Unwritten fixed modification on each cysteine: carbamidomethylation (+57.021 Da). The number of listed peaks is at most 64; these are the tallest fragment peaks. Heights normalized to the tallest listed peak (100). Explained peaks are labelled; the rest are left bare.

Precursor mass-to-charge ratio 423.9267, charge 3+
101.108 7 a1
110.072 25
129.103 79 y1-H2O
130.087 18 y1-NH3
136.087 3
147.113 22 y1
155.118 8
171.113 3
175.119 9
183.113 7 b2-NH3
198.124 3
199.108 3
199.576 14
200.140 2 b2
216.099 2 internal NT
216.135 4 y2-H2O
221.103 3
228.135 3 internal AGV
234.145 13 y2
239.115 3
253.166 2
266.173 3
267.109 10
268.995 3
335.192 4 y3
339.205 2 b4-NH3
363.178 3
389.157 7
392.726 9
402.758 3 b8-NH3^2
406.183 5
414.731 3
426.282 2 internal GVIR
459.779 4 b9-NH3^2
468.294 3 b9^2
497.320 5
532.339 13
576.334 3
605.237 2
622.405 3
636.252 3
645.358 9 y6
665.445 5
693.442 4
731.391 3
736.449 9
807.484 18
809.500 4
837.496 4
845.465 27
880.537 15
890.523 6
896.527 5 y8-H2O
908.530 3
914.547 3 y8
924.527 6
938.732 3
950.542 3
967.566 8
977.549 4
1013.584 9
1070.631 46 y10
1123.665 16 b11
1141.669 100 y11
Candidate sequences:
* KAGVIRPVNTSK - near certain
Modifications: none | Chemical formula: C55H100N18O16 | Mass error: +1.4 ppm | Bonds covered: 7 of 11 | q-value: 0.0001 | Measured neutral mass: 1268.758 Da | Residues the ladder does not order: G3-V4, I5-R6, P7-N9

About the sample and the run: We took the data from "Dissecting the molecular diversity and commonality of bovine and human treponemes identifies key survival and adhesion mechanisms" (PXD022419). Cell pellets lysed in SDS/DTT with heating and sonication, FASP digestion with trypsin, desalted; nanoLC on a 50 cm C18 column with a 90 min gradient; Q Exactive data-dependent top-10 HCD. Sample conditions: organism: Treponema phagedenis; material: cell pellet. Digestion: trypsin. Measured on Q Exactive.